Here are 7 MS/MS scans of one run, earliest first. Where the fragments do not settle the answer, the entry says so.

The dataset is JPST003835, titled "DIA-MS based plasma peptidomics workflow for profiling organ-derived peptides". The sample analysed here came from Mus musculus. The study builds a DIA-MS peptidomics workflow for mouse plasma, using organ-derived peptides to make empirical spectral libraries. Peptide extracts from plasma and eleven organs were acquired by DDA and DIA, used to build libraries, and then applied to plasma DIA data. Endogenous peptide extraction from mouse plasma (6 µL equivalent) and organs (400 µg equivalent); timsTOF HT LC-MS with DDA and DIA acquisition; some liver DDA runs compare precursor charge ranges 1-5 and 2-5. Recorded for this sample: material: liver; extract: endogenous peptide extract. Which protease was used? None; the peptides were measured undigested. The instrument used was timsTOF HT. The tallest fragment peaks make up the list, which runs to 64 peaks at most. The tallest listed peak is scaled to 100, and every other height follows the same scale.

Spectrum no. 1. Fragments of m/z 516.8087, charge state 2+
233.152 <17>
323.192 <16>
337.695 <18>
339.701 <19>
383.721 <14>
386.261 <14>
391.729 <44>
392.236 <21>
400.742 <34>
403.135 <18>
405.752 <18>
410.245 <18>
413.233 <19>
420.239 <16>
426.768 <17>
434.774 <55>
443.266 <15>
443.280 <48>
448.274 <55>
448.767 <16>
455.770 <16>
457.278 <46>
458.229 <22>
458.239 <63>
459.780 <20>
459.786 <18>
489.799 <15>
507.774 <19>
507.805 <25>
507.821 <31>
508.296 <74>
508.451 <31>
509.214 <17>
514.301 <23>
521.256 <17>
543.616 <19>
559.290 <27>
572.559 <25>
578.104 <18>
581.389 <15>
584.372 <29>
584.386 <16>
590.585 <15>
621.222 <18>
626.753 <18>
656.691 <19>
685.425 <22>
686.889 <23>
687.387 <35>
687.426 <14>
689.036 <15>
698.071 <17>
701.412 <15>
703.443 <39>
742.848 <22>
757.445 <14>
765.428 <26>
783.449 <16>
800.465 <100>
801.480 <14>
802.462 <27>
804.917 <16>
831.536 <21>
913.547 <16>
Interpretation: NSKQTKLLT
Confidence: very high
Modifications: none; Formula: C44H81N13O15; Calculated mass: 1031.5975 Da
Peak identities:
m/z 233.152: y2
m/z 391.729: b7-H2O²⁺
m/z 400.742: b7²⁺
m/z 448.274: b8-H2O²⁺
m/z 448.767: b8-NH3²⁺
m/z 457.278: b8²⁺
m/z 458.239: b4
m/z 459.786: y8²⁺
m/z 507.805: precursor-H2O²⁺
m/z 508.296: precursor-NH3²⁺
m/z 559.290: b5
m/z 685.425: y6-H2O
m/z 687.387: b6
m/z 703.443: y6
m/z 783.449: b7-NH3
m/z 800.465: b7
m/z 831.536: y7
m/z 913.547: b8

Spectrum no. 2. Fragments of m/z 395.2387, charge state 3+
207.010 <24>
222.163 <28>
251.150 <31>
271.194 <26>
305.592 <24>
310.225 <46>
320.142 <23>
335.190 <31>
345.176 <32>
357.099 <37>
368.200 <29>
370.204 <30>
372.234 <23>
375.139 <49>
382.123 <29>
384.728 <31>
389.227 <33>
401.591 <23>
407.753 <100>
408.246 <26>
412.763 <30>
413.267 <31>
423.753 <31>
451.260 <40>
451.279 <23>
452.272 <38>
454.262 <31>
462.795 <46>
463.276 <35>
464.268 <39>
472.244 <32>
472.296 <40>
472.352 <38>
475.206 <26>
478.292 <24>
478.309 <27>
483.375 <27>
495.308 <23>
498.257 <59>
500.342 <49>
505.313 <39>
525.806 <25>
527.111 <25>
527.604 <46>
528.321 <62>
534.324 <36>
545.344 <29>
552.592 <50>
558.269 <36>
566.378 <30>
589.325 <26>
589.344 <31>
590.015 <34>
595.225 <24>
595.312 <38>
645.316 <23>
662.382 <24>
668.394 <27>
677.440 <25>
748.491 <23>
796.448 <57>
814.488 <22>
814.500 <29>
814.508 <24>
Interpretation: GALQHAKAFLK
Confidence: high
Modifications: none; Formula: C55H90N16O13; Calculated mass: 1182.6873 Da
Peak identities:
m/z 370.204: b4
m/z 389.227: b8²⁺
m/z 407.753: y7²⁺
m/z 463.276: y8-NH3²⁺
m/z 478.309: y4
m/z 528.321: y9²⁺
m/z 677.440: y6
m/z 814.488: y7

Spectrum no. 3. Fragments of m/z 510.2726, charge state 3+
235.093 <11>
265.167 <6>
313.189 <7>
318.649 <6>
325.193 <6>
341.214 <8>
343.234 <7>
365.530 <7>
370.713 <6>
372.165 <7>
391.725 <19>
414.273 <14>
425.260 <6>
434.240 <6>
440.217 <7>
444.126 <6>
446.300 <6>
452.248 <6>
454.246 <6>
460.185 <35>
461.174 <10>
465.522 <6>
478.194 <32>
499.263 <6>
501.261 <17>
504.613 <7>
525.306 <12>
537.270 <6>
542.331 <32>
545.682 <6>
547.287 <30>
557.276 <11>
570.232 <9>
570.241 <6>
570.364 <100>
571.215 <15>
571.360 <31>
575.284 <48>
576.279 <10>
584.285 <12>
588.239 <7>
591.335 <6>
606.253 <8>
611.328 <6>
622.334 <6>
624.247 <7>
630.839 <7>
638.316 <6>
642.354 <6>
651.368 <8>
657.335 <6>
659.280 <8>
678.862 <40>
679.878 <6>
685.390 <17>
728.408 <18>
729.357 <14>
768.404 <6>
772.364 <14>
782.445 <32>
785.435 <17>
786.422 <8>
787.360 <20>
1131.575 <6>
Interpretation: ATPKGYEPDPNIVK
Confidence: high
Modifications: none; Formula: C69H109N17O22; Calculated mass: 1527.7933 Da
Peak identities:
m/z 391.725: y7²⁺
m/z 440.217: DPNI internal
m/z 537.270: PDPNI internal
m/z 570.364: y5
m/z 575.284: PKGYE internal
m/z 678.862: y12²⁺
m/z 685.390: y6
m/z 729.357: b7-H2O
m/z 782.445: y7
m/z 1131.575: y10

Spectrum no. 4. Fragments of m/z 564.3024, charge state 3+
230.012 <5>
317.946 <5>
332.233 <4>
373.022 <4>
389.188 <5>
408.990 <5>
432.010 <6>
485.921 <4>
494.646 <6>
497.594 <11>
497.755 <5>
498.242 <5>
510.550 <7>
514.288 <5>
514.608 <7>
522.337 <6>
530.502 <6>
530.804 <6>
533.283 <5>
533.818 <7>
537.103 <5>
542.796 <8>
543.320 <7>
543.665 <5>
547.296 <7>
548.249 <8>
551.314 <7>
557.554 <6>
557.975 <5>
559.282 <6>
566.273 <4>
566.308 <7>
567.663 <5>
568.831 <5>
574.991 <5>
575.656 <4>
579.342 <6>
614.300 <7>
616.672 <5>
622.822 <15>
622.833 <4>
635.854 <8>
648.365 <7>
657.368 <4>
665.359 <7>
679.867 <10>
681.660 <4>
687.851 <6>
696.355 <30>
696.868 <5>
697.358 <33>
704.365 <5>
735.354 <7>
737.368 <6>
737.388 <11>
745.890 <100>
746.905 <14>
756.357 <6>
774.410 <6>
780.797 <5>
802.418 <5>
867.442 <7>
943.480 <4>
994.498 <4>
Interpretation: SIVFLHMKEKEKSD
Confidence: very high
Modifications: none; Formula: C75H123N19O23S; Calculated mass: 1689.8760 Da
Peak identities:
m/z 389.188: MKE internal
m/z 497.594: y12³⁺
m/z 497.755: y8²⁺
m/z 566.273: y9²⁺
m/z 614.300: y10-NH3²⁺
m/z 622.822: y10²⁺
m/z 687.851: y11-NH3²⁺
m/z 696.355: y11²⁺
m/z 735.354: y6
m/z 737.368: y12-NH3²⁺
m/z 745.890: y12²⁺
m/z 802.418: y13²⁺
m/z 994.498: y8

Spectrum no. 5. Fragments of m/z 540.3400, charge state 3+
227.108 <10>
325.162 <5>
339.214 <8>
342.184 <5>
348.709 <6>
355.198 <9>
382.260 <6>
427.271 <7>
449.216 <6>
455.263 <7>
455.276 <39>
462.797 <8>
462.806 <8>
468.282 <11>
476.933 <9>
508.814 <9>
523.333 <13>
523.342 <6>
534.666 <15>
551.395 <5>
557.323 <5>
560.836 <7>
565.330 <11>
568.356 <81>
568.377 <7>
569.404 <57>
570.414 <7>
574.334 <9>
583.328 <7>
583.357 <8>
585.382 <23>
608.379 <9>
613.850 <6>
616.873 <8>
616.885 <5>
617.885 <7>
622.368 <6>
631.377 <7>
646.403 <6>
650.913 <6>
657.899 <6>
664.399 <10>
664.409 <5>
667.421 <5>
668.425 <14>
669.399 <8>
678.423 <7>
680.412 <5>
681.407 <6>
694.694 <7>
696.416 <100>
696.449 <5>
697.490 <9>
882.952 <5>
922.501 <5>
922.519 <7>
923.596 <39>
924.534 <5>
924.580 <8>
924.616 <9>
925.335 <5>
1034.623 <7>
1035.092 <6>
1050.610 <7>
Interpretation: RQGLLQPEKPIVLK
Confidence: low
Next best: RQGILQPEKPIVLK - low
Mass alone cannot separate the I and L versions.
Peak identities, taking the likeliest candidate:
m/z 325.162: b3-NH3
m/z 342.184: b3
m/z 348.709: b6²⁺
m/z 355.198: PEK internal
m/z 455.276: b4
m/z 468.282: EKPI internal
m/z 534.666: precursor-NH3³⁺
m/z 565.330: b10-H2O²⁺
m/z 568.356: b5
m/z 569.404: y5
m/z 574.334: b10²⁺
m/z 622.368: b11-NH3²⁺
m/z 664.409: PEKPIV internal
m/z 668.425: a6
m/z 680.412: b12²⁺
m/z 696.416: b6
m/z 697.490: y6
m/z 922.519: b8
m/z 923.596: y8
m/z 1034.623: y9-NH3
m/z 1050.610: b9

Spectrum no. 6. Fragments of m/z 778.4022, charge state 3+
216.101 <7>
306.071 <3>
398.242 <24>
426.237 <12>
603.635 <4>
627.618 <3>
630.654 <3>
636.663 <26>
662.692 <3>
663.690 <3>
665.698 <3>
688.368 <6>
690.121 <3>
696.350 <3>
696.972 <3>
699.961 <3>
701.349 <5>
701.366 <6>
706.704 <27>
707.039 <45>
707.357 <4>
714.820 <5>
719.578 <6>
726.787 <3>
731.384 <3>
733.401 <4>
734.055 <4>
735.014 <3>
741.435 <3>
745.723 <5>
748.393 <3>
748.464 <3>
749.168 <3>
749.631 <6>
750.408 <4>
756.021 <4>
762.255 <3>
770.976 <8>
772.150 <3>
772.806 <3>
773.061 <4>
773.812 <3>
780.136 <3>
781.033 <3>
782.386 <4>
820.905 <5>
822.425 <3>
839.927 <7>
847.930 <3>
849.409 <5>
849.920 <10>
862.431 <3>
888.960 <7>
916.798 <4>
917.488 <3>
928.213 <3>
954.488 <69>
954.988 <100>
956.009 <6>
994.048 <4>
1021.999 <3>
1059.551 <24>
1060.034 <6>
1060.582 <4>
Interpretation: TNPLPIGGLSYIQGHTDSHLVN
Confidence: low
Peak identities:
m/z 216.101: b2
m/z 398.242: a4
m/z 426.237: b4
m/z 706.704: y20³⁺
m/z 707.039: y20³⁺ isotope
m/z 733.401: b8-NH3
m/z 750.408: b8
m/z 820.905: y15²⁺
m/z 849.409: y16²⁺
m/z 954.488: y18²⁺
m/z 954.988: y18²⁺ isotope
m/z 1059.551: y20²⁺

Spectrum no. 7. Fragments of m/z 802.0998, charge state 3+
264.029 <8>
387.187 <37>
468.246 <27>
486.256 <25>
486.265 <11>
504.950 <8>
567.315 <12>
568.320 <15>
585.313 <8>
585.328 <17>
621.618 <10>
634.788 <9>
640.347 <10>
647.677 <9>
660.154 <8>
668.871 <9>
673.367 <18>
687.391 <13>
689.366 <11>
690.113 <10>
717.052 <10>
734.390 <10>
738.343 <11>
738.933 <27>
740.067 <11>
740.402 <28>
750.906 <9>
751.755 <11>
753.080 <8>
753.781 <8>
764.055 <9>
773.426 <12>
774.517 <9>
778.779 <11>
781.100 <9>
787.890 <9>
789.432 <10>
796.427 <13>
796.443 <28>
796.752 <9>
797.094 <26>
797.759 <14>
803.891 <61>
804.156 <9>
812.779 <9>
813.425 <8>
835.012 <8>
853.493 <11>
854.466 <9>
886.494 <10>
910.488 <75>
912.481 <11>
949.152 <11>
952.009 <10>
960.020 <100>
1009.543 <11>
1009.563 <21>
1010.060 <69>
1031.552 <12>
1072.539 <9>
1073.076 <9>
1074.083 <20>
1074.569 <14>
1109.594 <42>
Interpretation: SVAEVVNNDPM(+15.99)VGSKLKVIFLE
Confidence: high
Modifications: oxidation on M11; Formula: C107H178N26O34S; Calculated mass: 2403.2719 Da
Peak identities:
m/z 387.187: b4
m/z 468.246: b5-H2O
m/z 486.256: b5
m/z 567.315: b6-H2O
m/z 585.328: b6
m/z 738.933: y13²⁺
m/z 740.067: y20³⁺
m/z 740.402: y20³⁺ isotope
m/z 796.427: precursor-NH3³⁺
m/z 796.443: y14²⁺
m/z 813.425: b8
m/z 910.488: y16²⁺
m/z 960.020: y17²⁺
m/z 1009.563: y18²⁺
m/z 1074.083: y19²⁺
m/z 1109.594: y20²⁺